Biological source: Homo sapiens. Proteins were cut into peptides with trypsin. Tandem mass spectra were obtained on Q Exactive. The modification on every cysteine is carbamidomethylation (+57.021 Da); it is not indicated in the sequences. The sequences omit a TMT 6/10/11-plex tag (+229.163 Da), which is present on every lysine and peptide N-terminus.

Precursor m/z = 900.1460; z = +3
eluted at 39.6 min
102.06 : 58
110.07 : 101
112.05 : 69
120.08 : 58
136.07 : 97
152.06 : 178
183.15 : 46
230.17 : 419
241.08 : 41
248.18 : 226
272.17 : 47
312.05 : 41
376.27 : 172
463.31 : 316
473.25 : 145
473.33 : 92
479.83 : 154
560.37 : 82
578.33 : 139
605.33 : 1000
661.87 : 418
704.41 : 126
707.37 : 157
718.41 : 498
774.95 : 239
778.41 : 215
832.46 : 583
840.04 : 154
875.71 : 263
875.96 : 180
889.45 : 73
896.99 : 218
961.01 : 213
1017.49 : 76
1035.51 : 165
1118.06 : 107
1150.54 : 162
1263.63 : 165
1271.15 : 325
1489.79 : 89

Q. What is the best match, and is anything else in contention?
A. QDTKYDLILDEQAEDSK [99%]

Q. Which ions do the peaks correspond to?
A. 376.27 y1 | 463.31 y2 | 578.33 y3 | 707.37 y4 | 778.41 y5 | 1035.51 y7 | 1150.54 y8 | 1263.63 y9 | 1489.79 y11 | 473.25 b2 | 605.33 b6++ | 661.87 b7++ | 718.41 b8++ | 774.95 b9++ | 832.46 b10++ | 896.99 b11++ | 961.01 b12++ | 889.45 y6-NH3 | 102.06 Imm-E | 230.17 whole tag

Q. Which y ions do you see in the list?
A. y1, y2, y3, y4, y5, y7, y8, y9 and y11.